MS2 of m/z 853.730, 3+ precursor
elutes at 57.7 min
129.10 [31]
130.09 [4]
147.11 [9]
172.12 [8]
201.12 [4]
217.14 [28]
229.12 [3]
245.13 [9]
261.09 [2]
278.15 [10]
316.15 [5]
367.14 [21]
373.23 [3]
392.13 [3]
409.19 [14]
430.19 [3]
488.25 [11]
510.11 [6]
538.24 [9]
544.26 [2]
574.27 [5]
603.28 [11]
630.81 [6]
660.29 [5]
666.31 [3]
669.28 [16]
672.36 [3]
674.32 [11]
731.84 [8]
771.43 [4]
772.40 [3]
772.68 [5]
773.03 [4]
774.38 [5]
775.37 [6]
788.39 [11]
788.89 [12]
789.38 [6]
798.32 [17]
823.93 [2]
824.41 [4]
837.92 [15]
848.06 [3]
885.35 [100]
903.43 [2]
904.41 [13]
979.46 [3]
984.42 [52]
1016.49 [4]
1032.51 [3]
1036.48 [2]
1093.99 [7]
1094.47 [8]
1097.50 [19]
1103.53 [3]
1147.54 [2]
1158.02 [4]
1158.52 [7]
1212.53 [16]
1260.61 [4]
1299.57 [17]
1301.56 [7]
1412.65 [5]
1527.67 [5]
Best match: MLKDDATEKDLSDLVSEMEMMK
How sure: high
PTMs: none | Theoretical neutral mass: 2558.1624 Da | Explained intensity: 83% | Backbone bonds with an ion: 20 of 21 | Organism: Homo sapiens | Order not shown by the fragments: M1-L2
Interpreted peaks: y(7) = 885.35, y(8) = 984.42, y(1)-H2O = 129.10, a(2) = 217.14, y(9) = 1097.50, y(11) = 1299.57, y(6) = 798.32, y(5) = 669.28, y(10) = 1212.53, b(15)^2+ = 837.92, y(3) = 409.19, b(8) = 904.41, b(14)^2+ 13C = 788.89, b(6) = 674.32, b(5) = 603.28, b(14)^2+ = 788.39, b(4) = 488.25, y(2) = 278.15, b(2) = 245.13, y(1) = 147.11, y(4) = 538.24, b(13)^2+ = 731.84, y(20)^2+ 13C = 1158.52, y(19)^2+ = 1093.99, b(7) = 775.37, b(11)^2+ = 630.81, DLS internal = 316.15, y(13) = 1527.67, b(10)^2+ = 574.27, y(12) = 1412.65, LS internal = 201.12, y(20)^2+ = 1158.02, y(1)-NH3 = 130.09, b(11) = 1260.61, b(3) = 373.23, precursor-NH3^3+ = 848.06, b(9) = 1032.51, KDDA internal = 430.19, DL internal = 229.12, EM internal = 261.09, y(18)^2+ = 1036.48, b(10) = 1147.54

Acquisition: Source organism: Homo sapiens. Proteolytic enzyme: trypsin. Spectra were acquired by HCD fragmentation.